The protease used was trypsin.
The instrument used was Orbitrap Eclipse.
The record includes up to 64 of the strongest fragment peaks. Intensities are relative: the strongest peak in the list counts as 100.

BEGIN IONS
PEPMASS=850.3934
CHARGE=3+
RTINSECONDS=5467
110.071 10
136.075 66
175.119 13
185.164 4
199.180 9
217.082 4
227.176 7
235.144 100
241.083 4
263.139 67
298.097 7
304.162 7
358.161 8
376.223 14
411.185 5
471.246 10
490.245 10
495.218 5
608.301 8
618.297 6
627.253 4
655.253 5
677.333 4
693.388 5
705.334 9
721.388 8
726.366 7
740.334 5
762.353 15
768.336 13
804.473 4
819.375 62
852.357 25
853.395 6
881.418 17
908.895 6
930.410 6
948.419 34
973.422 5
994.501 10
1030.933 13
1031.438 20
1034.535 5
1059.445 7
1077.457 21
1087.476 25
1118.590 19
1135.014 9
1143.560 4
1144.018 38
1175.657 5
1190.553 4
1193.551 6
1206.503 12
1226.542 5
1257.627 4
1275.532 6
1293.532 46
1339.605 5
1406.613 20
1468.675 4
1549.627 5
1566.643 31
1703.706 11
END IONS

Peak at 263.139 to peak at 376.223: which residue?
The match is leucine or isoleucine (L/I): gap 113.084, residue mass 113.084.

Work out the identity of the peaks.
235.144 a2; 263.139 b2; 136.075 imm(Y); 819.375 y7; 1293.532 y11; 1144.018 y19 2+; 948.419 y8; 1566.643 y13; 1087.476 y18 2+; 852.357 y14 2+; 1077.457 y9; 1031.438 y17 2+ isotope; 1406.613 y12; 762.353 y6; 376.223 b3; 175.119 y1; 1030.933 y17 2+; 1206.503 y10; 1703.706 y14; 471.246 int ILDE; 110.071 imm(H); 490.245 y3; 705.334 y5; 199.180 int IL-CO; 1135.014 y19-H2O 2+; 358.161 int LDE; 227.176 int IL; 304.162 y2; 1059.445 y9-H2O; 298.097 int HC[Carbamidomethyl]; 618.297 y4; 1193.551 y20 2+; 1275.532 y11-H2O; 908.895 y15 2+; 930.410 y8-H2O; 1549.627 y13-NH3; 973.422 y16 2+; 495.218 int DEIH; 1143.560 b9; 217.082 int SE

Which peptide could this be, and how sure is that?
YVILDEIHC[Carbamidomethyl]ISEEEGGSQWER (confident, 99%)

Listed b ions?
b2, b3 and b9.

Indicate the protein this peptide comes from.
DEAD/DEAH box helicase domain-containing protein (TGME49_294350, A0A125YTI6), residues 1486 to 1506.